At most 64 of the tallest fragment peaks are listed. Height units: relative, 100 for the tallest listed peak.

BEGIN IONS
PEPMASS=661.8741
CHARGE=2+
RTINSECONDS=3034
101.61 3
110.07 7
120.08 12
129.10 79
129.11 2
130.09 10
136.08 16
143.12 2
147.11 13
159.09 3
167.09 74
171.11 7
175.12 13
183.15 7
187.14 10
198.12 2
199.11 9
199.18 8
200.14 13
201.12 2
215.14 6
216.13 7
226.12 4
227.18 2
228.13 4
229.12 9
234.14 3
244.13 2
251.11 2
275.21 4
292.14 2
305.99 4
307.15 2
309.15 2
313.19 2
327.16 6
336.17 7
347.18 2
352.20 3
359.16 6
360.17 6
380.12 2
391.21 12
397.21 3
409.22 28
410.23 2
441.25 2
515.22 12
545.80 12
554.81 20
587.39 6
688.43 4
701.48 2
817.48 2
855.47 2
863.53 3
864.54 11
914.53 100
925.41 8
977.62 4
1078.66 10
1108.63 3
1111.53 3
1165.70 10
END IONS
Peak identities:
ion	m/z
y1	175.12
y5	587.39
y6	688.43
y7	817.48
y8	914.53
y9	1108.63
y9++	554.81
b2	215.14
b3	409.22
y9-H2O++	545.80
b3-H2O	391.21
b5-H2O++	309.15
a2	187.14
immonium H	110.07
immonium R	129.11
Likeliest peptide: TIH(cam)PETLSVLR (0.90)
Precursor mass error: -1.3 ppm | Cleavages seen: 6 of 10 | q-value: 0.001 | Precursor neutral mass: 1321.734 Da

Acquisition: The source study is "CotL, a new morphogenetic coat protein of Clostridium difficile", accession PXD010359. This one is from Clostridioides difficile 630. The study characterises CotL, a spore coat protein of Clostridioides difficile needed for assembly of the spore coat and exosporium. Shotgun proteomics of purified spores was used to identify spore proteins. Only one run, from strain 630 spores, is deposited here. Experimental condition: strain: 630; material: spores; extract: total spore proteins, urea 8 M. Cleavage enzyme: trypsin. Instrument used: Q Exactive HF. Fragmentation used: HCD.